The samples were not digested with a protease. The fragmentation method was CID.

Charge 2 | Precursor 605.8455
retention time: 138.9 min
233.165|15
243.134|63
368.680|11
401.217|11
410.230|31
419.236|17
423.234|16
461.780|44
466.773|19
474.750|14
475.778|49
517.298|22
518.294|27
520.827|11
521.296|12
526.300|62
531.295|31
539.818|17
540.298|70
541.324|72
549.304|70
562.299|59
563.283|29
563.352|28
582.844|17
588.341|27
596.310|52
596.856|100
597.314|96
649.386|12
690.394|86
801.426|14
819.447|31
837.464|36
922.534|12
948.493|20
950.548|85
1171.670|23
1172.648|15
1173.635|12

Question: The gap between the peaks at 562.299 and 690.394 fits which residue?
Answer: The peaks are 128.095 apart, matching lysine (K) with residue mass 128.095.

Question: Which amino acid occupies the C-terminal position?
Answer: L/I (leucine or isoleucine).

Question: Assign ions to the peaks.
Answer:
- y4, 521.296
- y5 +K, 649.386
- y8++ +RYL, 541.324
- b4, 562.299
- b5 +K, 690.394
- b6 +F, 837.464
- b6++, 419.236
- b7 +I, 950.548
- b7++, 475.778
- b8++ +E, 540.298
- y2-H2O, 243.134
- b6-H2O, 819.447
- b6-H2O++, 410.230
- b7-H2O++, 466.773
- b8-H2O++, 531.295
- int(KFIE), 518.294

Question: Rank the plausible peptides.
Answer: ERYLKFIEL
Confidence: 0.99

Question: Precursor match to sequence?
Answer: The error is +0.6 ppm, given a calculated m/z of 605.8452.

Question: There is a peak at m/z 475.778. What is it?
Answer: It is b7++ at m/z 475.778: the first 7 residues (ERYLKFI), charge 2+.

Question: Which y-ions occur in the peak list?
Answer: y4, y5 and y8.

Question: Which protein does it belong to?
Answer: rRNA N(6)-adenosine-methyltransferase ZCCHC4 (ZCCHC4, Q9H5U6), residues 109 to 117.